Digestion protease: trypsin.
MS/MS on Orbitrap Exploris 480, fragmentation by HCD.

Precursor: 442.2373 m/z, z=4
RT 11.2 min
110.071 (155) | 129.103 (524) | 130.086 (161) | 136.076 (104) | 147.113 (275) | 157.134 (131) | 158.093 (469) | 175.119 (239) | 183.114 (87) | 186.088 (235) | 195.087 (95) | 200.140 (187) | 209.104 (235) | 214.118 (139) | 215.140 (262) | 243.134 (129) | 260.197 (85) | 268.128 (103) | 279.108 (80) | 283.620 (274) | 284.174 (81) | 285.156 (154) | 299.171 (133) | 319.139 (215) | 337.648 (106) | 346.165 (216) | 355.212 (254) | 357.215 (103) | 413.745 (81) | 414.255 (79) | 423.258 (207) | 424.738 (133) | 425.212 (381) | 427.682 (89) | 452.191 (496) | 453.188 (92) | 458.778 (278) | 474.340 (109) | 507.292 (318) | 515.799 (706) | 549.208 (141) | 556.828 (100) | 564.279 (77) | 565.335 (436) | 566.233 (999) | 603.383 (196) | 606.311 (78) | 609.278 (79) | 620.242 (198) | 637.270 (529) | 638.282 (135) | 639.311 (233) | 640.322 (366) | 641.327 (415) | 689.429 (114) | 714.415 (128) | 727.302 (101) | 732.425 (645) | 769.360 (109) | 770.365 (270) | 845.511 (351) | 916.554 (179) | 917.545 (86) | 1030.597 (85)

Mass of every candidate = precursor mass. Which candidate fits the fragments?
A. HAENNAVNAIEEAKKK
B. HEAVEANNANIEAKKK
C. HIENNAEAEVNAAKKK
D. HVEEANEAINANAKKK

Answer A: HAENNAVNAIEEAKKK. How many b and y ions match? 17 for A, 3 for B, 2 for C and 2 for D.

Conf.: secure
What each peak is:
ion	m/z
imm H	110.071
y1-H2O	129.103
y1-NH3	130.086
y1	147.113
int NA-CO	158.093
int NA	186.088
int AK	200.140
b2	209.104
int VN	214.118
int IE-CO	215.140
int IE	243.134
b5++	283.620
int NAV	285.156
int NAI	299.171
b6++	319.139
y7-H2O++	414.255
y7++	423.258
b4	452.191
y8++	458.778
y4	474.340
y9-NH3++	507.292
y9++	515.799
b5-NH3	549.208
y10++	565.335
b5	566.233
y5	603.383
a6	609.278
b6-NH3	620.242
b6	637.270
b12-NH3++	638.282
y6-H2O	714.415
y6	732.425
y7	845.511
y8	916.554
y9	1030.597